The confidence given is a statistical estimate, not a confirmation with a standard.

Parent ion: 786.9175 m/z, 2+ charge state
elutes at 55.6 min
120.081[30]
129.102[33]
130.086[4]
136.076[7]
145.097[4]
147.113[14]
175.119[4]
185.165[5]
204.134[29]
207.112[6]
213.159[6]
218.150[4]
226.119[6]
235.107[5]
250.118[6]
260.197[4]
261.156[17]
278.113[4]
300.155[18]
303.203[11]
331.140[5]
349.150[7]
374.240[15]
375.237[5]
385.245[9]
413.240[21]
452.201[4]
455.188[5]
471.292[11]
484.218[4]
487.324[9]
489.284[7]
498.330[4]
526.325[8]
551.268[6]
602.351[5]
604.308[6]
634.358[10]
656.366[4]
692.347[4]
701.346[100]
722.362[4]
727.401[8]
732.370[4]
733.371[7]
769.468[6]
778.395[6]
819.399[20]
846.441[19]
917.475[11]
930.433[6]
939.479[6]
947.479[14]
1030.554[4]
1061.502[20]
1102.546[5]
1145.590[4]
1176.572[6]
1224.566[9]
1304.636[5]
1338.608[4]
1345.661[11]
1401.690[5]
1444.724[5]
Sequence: KVAEDIAPDYPNLK
P(correct): 0.99
Chemical formula: C71H113N17O23 | Share of listed intensity explained: 30% | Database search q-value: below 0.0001 | Protein match: Peptide deformylase (def, A0A412XPQ1) | Species: Bacteroides intestinalis | Precursor neutral mass: 1571.820 Da
Marked peaks:
y1-H2O	129.102
y1-NH3	130.086
immonium Y	136.076
y1	147.113
y2	260.197
int. VAE	300.155
y3	374.240
y4	471.292
y5	634.358
b6	656.366
b7	727.401
precursor-NH3++	778.395
y7	846.441
y8	917.475
b9	939.479
y9	1030.554
b10	1102.546
y10	1145.590
y12	1345.661
y13	1444.724
Likely interfering peptide: FSNYNQSQDWVGK, 2+, precursor 786.86. Ions: y2 204.134, b2 235.107, y3 303.203, b3 349.150, y4 489.284, y5 604.308, y6 732.370, y7 819.399, y9 1061.502, y10 1224.566, y11 1338.608

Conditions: Enzyme used for proteolysis: trypsin. Note that the data were acquired on Orbitrap Exploris 480 with HCD fragmentation.